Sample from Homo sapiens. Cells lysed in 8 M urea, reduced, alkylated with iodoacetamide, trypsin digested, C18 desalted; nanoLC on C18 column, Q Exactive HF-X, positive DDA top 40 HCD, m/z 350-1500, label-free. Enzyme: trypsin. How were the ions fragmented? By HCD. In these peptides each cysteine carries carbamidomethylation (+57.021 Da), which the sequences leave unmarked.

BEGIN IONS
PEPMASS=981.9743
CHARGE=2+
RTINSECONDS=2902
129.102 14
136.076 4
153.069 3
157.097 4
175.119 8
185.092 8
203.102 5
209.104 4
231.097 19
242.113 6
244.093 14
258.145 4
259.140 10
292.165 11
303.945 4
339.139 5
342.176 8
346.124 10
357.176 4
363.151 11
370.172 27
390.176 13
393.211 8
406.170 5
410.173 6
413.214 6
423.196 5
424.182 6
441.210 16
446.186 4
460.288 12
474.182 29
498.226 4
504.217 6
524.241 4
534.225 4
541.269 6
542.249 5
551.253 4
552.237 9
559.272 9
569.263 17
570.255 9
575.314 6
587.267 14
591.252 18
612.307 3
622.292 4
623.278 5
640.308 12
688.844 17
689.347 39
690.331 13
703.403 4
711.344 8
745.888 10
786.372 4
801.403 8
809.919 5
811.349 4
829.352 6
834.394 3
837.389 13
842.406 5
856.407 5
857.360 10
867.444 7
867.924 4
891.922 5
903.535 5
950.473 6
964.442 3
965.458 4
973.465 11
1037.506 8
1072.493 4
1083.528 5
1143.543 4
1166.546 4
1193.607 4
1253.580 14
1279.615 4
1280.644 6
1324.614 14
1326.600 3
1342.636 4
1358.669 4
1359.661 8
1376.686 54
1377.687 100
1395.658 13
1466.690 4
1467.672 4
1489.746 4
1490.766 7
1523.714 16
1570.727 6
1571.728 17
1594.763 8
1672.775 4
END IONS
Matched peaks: y1 +R at 175.119 | y4 +TIA at 460.288 | y5 +D at 575.314 | y6 +K at 703.403 | y8 +SL at 903.535 | y12 at 1376.686 | y12++ at 688.844 | b2 +TE at 231.097 | b3 +D at 346.124 | b4 +Q at 474.182 | b5 +L at 587.267 | y12-H2O at 1358.669 | y12-NH3 at 1359.661 | b5-H2O at 569.263 | a2 at 203.102 | a4 at 446.186 | a5 at 559.272 | p-NH3++ at 973.465 | internal DQL at 357.176
Peptide: TEDQLPSCESLKDTIAR [very strong]
Modified residues: only the fixed ones | Theoretical neutral mass: 1961.9364 Da | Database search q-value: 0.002 | Protein match: Phosphoglycerate mutase 1 (PGAM1, P18669) | Protein positions: 146-162 | Organism: Homo sapiens | Specificity: one end was not made by the enzyme